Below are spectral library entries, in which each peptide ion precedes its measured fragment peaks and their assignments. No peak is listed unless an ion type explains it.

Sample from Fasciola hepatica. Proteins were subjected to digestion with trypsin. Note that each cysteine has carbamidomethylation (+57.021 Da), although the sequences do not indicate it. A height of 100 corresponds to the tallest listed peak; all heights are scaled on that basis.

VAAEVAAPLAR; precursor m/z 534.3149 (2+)
> (143.1171 10%) a2
> (171.1113 17%) b2
> (242.1497 22%) b3
> (371.1914 38%) b4
> (456.3008 30%) y4
> (470.2613 28%) b5
> (527.3315 56%) y5
> (598.3734 100%) y6
> (612.3384 18%) b7
> (697.4286 40%) y7
> (826.4785 30%) y8
> (897.5266 47%) y9
> (968.5439 7%) y10
> (1067.6208 48%) p
Conf.: firm

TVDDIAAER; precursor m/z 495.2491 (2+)
> (173.1285 19%) a2
> (175.1190 2%) y1
> (201.1225 11%) b2
> (300.1534 3%) internal DIA
> (304.1622 1%) y2
> (316.1533 2%) b3
> (344.1452 1%) internal DDI
> (375.2015 3%) y3
> (413.1667 1%) b4-H2O
> (431.1841 2%) b4
> (446.2377 14%) y4
> (526.2542 2%) b5-H2O
> (544.2540 2%) b5
> (559.3232 10%) y5
> (615.2971 1%) b6
> (674.3454 11%) y6
> (771.3593 2%) y7-H2O
> (789.3755 100%) y7
> (888.4348 2%) y8
> (989.4910 18%) p
Conf.: firm